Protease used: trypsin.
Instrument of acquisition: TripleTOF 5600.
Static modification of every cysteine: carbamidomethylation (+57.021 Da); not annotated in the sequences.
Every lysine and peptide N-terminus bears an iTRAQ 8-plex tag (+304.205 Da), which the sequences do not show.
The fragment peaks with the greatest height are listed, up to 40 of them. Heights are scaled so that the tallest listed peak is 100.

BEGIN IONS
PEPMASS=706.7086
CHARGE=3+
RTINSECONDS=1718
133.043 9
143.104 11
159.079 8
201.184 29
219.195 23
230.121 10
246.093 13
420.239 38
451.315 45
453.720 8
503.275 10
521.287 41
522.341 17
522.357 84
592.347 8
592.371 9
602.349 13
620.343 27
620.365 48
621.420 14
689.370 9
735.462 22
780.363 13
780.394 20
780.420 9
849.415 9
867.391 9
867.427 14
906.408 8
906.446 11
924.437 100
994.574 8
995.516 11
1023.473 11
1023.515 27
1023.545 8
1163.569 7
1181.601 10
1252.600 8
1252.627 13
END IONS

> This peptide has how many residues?
It has 15 residues.

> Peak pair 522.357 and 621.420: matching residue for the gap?
The spacing of 99.063 matches valine (V), whose residue mass is 99.068.

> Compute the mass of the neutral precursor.
Taking the proton mass 1.00728 off the m/z and then multiplying by 3 gives 2117.104 Da.

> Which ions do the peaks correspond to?
y1 +K = 451.315, y2 +A = 522.357, y3 +V = 621.420, y4 +N = 735.462, y7 +GAM = 994.574, b1 +D = 420.239, b2 +T = 521.287, b3 +V = 620.365, b4 +C = 780.394, b5 +S = 867.427, b6 +G = 924.437, b7 +V = 1023.515, b9 +TG = 1181.601, b10 +A = 1252.627, b2-H2O = 503.275, b3-H2O = 602.349, b5-H2O = 849.415, b6-H2O = 906.446, b9-H2O = 1163.569, a3 = 592.371, a7 = 995.516, int TG = 159.079, int MN = 246.093, immonium C(cam) = 133.043

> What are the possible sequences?
* DTVCSGVTGAMNVAK (99%)

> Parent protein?
Perilipin 4 (PLIN4, A0ABI8ARC9), residues 166 to 180.